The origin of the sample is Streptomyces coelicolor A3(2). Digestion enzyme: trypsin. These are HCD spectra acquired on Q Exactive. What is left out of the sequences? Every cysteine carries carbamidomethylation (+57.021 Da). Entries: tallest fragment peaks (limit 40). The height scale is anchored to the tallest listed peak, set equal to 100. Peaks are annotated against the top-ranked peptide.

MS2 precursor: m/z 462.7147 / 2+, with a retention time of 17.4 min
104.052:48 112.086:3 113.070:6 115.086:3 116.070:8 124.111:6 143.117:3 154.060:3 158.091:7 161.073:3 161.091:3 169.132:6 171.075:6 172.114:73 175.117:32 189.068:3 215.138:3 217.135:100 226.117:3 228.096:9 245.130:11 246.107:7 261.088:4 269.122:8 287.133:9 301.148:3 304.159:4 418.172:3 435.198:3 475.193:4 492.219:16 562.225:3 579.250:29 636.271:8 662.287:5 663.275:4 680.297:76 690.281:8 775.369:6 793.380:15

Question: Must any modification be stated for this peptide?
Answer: No, none to report.

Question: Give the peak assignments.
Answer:
175.117  y_1
304.159  y_2
435.198  y_3
492.219  y_4
579.250  y_5
680.297  y_6
793.380  y_7
245.130  b_2
158.091  y_1-NH3
287.133  y_2-NH3
418.172  y_3-NH3
475.193  y_4-NH3
562.225  y_5-NH3
662.287  y_6-H2O
663.275  y_6-NH3
775.369  y_7-H2O
217.135  a_2
161.073  internal-GM-CO
189.068  internal-GM
215.138  internal-LT
228.096  internal-TSG-H2O
246.107  internal-TSG
261.088  internal-ME
104.052  immonium M
112.086  immonium R-NH3

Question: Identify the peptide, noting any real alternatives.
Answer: MLTSGMER [0.99]

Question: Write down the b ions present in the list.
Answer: b2.